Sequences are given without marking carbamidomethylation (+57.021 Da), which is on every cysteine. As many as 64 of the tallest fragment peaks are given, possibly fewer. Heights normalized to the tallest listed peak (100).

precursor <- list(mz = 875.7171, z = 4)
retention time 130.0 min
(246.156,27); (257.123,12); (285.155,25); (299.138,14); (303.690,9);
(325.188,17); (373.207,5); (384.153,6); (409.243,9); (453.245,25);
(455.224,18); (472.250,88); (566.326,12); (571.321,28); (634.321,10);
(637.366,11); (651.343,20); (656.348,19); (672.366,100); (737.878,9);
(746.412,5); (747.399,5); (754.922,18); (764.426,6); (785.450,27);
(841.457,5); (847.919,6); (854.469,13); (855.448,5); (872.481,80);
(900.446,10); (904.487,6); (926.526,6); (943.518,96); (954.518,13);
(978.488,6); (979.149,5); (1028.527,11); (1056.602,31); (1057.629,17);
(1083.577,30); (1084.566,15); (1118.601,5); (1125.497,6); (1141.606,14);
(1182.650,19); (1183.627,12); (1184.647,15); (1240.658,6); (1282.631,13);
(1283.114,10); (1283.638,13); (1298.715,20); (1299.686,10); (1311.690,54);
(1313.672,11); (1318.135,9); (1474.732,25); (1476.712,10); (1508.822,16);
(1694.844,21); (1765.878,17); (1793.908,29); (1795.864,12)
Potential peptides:
1. ANASLLDRIEVEYYGVPTPLNQLASITVPEAR 0.99
Mass error: +1.0 ppm
Cleavages seen: 19 of 31
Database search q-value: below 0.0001
Protein match: Ribosome-recycling factor (frr, Q8DSY2)
Measured neutral mass: 3498.839 Da
Order taken from the database: A1-A3, S4-R8, I9-E10, Y14-G15, P17-T18, P19-L20, P29-E30, A31-R32
Marked peaks: 246.156 = y2; 257.123 = b3; 325.188 = int PLN; 373.207 = int ASIT; 384.153 = int YYG; 409.243 = int PTPL; 453.245 = int PLNQ; 455.224 = y4-NH3; 472.250 = y4; 566.326 = int PLNQL; 571.321 = y5; 637.366 = int PLNQLA; 651.343 = int PTPLNQ; 656.348 = b12++; 672.366 = y6; 737.878 = b13++; 746.412 = y14-NH3++; 754.922 = y14++; 785.450 = y7; 841.457 = b8; 847.919 = b15++; 854.469 = y8-H2O; 855.448 = y8-NH3; 872.481 = y8; 943.518 = y9; 1056.602 = y10; 1083.577 = b10; 1182.650 = b11; 1184.647 = y11; 1298.715 = y12; 1311.690 = b12; 1474.732 = b13; 1508.822 = y14; 1694.844 = b15; 1793.908 = b16

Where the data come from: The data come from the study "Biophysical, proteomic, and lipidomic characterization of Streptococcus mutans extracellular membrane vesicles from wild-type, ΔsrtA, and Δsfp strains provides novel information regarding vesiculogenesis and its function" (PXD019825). The sample was obtained from Streptococcus mutans serotype C. Recorded for this sample: material: cytoplasmic membrane; medium: Terleckyj defined medium; genotype: wild type. The sample was digested using trypsin. Data acquired on Q Exactive HF.